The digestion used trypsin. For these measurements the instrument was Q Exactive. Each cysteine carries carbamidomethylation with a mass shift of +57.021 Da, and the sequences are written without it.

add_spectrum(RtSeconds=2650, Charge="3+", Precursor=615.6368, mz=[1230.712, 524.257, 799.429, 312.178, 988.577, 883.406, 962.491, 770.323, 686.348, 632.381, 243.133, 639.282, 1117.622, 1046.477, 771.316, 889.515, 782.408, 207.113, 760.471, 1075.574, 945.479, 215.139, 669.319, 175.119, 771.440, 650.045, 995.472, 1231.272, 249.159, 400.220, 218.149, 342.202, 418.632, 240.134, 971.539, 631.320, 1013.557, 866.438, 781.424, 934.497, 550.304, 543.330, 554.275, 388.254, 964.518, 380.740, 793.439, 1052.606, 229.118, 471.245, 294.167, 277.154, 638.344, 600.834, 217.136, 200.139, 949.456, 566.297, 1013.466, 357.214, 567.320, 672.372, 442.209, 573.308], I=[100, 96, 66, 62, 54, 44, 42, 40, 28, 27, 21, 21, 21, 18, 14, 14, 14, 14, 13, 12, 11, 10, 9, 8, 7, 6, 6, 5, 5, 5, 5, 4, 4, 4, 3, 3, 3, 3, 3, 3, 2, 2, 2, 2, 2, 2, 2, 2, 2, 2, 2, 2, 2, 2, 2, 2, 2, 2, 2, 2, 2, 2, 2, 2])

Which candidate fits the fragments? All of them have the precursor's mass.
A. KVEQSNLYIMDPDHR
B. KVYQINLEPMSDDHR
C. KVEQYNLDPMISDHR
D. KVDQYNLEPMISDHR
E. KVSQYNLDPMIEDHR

Option A. b and y ions matched to peaks: 14 for A, 3 for B, 3 for C, 2 for D and 3 for E.

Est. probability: 99%
Peaks accounted for:
175.119: y1
229.118: internal-VE
249.159: internal-LY-CO
277.154: internal-LY
294.167: y2-H2O
312.178: y2
357.214: b3
400.220: b7^2+
442.209: y7^2+
524.257: y4
639.282: y5
669.319: b6-NH3
686.348: b6
770.323: y6
771.440: a7
781.424: b7-H2O
782.408: b7-NH3
799.429: b7
883.406: y7
934.497: a8
945.479: b8-NH3
962.491: b8
1046.477: y8
1075.574: b9